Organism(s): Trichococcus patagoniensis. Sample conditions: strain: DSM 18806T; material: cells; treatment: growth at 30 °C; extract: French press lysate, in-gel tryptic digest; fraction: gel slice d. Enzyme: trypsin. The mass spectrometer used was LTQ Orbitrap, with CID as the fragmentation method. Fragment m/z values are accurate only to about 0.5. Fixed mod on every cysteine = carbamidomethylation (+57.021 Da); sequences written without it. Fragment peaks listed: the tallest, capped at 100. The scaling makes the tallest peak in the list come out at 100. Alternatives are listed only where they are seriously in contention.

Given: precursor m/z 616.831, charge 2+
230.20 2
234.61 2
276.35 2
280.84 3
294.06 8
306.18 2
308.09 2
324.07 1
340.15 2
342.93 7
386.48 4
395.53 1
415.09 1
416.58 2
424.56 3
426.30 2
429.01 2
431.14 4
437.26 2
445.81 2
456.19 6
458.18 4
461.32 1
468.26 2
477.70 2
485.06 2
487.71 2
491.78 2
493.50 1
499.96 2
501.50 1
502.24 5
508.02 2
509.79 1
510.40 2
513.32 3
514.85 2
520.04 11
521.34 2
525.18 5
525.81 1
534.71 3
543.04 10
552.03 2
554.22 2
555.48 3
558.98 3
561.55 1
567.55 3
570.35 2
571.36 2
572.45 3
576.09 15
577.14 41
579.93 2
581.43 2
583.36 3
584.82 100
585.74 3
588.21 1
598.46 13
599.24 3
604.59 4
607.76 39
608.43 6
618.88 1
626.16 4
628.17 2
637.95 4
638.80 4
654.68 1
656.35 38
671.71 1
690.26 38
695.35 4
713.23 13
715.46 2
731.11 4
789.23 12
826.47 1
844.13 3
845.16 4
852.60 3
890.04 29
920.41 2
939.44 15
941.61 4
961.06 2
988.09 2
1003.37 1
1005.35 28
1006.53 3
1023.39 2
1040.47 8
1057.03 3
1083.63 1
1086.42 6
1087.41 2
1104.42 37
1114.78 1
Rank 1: KVDTVLGPEM[+15.9949]K, almost certain, 99%
Modified residues: oxidation on M10
Matched intensity: 51%
Residues whose order the peaks leave open: P8-E9, M10-K11
Peak identities: 294.06 [y2], 342.93 [b3], 520.04 [y4], 525.18 [b5-H2O], 543.04 [b5], 577.14 [y5], 607.76 [prec-H2O^2], 656.35 [b6], 690.26 [y6], 695.35 [b7-H2O], 713.23 [b7], 789.23 [y7], 890.04 [y8], 939.44 [b9], 1005.35 [y9], 1006.53 [y9 isotope], 1104.42 [y10]